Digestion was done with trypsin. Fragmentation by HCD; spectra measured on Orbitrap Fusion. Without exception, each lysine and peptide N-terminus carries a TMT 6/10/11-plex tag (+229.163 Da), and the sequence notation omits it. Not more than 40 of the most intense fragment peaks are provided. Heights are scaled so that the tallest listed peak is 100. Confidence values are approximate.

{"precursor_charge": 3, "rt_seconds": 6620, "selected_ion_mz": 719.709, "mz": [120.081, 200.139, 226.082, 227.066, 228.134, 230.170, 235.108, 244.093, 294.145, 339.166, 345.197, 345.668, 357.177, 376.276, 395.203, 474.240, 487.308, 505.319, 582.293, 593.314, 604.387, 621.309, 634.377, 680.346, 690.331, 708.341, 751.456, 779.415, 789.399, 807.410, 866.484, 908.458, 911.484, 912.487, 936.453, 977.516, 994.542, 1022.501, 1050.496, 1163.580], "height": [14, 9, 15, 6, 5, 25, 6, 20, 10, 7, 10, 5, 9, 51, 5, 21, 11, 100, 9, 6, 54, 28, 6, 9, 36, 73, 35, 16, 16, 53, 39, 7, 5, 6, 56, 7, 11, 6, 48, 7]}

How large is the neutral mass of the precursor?
2156.105 Da, calculated as (m/z − 1.00728) × 3.

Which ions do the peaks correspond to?
| m/z | ion |
|---|---|
| 376.276 | y1 +K |
| 505.319 | y2 +E |
| 604.387 | y3 +V |
| 751.456 | y4 +F |
| 866.484 | y5 +D |
| 994.542 | y6 +Q |
| 345.197 | b1 +D |
| 474.240 | b2 +E |
| 621.309 | b3 +F |
| 708.341 | b4 +S |
| 807.410 | b5 +V |
| 936.453 | b6 +E |
| 1050.496 | b7 +N |
| 1163.580 | b8 +L |
| 487.308 | y2-H2O |
| 977.516 | y6-NH3 |
| 690.331 | b4-H2O |
| 789.399 | b5-H2O |
| 593.314 | a3 |
| 680.346 | a4 |
| 779.415 | a5 |
| 908.458 | a6 |
| 1022.501 | a7 |
| 200.139 | int(NL-CO) |
| 226.082 | int(EN-H2O) |
| 228.134 | int(NL) |
| 235.108 | int(FS) |
| 244.093 | int(EN) |
| 339.166 | int(ENL-H2O) |
| 357.177 | int(ENL) |
| 120.081 | immonium F |
| 230.170 | tag ion |

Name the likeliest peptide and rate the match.
DEFSVENLQDFVEK, 99%

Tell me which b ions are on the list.
b1, b2, b3, b4, b5, b6, b7 and b8.

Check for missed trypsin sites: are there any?
No missed cleavages.

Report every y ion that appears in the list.
y1, y2, y3, y4, y5 and y6.